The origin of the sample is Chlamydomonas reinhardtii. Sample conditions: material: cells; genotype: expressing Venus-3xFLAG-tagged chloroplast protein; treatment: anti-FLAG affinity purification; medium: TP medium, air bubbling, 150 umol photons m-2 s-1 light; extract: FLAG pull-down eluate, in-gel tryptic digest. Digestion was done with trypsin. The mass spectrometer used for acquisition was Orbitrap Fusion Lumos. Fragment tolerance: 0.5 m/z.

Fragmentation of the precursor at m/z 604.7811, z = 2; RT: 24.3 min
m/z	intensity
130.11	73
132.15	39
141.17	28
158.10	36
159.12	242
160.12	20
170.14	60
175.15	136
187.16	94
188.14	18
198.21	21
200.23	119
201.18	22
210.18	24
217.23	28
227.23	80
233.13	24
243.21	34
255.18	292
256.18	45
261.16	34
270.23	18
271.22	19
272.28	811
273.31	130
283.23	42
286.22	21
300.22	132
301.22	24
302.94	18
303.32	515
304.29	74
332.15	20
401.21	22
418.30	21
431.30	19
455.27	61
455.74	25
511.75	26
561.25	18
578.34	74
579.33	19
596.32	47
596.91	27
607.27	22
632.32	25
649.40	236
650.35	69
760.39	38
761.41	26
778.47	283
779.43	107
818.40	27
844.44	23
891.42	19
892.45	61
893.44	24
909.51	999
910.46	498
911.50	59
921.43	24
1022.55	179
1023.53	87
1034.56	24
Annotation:
- 175.15: y1 +R
- 303.32: y2 +K
- 418.30: y3 +D
- 578.34: y4 +C(cam)
- 649.40: y5 +A
- 778.47: y6 +E
- 909.51: y7 +M
- 455.27: y7(2+)
- 1022.55: y8 +I
- 300.22: b2 +WI
- 431.30: b3 +M
- 1034.56: b8
- 158.10: y1-NH3
- 286.22: y2-NH3
- 401.21: y3-NH3
- 632.32: y5-NH3
- 760.39: y6-H2O
- 891.42: y7-H2O
- 892.45: y7-NH3
- 272.28: a2
- 579.33: y4 13C
- 650.35: y5 13C
- 779.43: y6 13C
- 893.44: y7-NH3 13C
- 910.46: y7 13C
- 1023.53: y8 13C
Suggested sequence: WIMEAC(cam)DKR (prob. 0.99)
PTMs: carbamidomethylation on C6
Formula: C51H81N15O15S2
Precursor mass error: -0.1 ppm
Backbone bonds with an ion: 8 of 8
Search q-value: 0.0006
Protein: Small ribosomal subunit protein uS7c (rps7, P48267)
Position in protein: 104-112
Precursor neutral mass: 1207.548 Da